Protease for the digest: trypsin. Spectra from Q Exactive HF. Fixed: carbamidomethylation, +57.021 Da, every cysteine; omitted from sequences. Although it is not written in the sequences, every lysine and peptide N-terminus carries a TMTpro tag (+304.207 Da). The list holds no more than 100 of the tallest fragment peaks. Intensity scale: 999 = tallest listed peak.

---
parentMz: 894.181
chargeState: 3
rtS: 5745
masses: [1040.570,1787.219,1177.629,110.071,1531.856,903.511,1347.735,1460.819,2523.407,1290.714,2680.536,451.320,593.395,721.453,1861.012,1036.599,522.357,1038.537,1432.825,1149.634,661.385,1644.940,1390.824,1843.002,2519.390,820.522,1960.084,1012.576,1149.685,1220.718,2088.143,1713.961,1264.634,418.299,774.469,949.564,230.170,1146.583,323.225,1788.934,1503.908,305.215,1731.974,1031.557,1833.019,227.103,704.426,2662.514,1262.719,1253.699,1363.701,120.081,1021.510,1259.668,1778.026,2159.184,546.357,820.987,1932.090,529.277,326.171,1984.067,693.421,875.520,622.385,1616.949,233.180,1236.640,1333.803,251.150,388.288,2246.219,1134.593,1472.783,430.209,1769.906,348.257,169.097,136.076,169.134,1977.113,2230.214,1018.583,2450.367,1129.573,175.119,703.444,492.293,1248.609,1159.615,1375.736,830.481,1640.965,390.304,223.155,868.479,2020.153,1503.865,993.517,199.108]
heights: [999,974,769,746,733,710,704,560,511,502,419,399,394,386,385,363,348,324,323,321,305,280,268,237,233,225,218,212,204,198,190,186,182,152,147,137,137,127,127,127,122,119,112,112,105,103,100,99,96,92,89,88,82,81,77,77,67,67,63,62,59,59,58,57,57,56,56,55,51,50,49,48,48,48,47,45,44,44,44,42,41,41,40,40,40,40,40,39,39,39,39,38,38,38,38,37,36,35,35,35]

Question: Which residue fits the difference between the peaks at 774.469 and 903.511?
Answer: A gap of 129.042 fits glutamate (E), residue mass 129.043.

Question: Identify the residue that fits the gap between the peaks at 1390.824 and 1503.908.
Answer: That is a gap of 113.084, so it matches leucine or isoleucine (L/I) (residue mass 113.084).

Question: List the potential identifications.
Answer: IQDLEHHLGLALSEVQAAK
Confidence in the match: 99%

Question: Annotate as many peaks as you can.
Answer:
- 1040.570: b6+
- 1177.629: b7+
- 110.071: imm H
- 1531.856: b11+
- 903.511: b5+
- 1347.735: b9+
- 1460.819: b10+
- 1290.714: b8+
- 2680.536: p+
- 451.320: y1+
- 593.395: y3+
- 721.453: y4+
- 1861.012: b14+
- 1036.599: y7+
- 522.357: y2+
- 1432.825: a10+
- 1149.634: a7+
- 661.385: b3+
- 1644.940: b12+
- 1390.824: y11+
- 1843.002: b14-H2O+
- 820.522: y5+
- 1960.084: b15+
- 1012.576: a6+
- 1149.685: y8+
- 1220.718: y9+
- 2088.143: b16+
- 1713.961: b13-H2O+
- 418.299: b1+
- 774.469: b4+
- 949.564: y6+
- 1503.908: y12+
- 305.215: intact tag
- 1731.974: b13+
- 1833.019: a14+
- 704.426: y4-NH3+
- 1262.719: a8+
- 1778.026: y14+
- 2159.184: b17+
- 546.357: b2+
- 820.987: y13++
- 1932.090: a15+
- 875.520: a5+
- 1616.949: a12+
- 1333.803: y10+
- 251.150: internal HL
- 2246.219: y18-NH3+
- 2230.214: b18+
- 1018.583: y7-H2O+
- 703.444: y4-H2O+
- 1159.615: b7-H2O+
- 1640.965: y13+
- 390.304: a1+
- 223.155: internal HL-CO
- 2020.153: y16+
- 1503.865: a11+

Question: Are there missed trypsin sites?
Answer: No site was missed.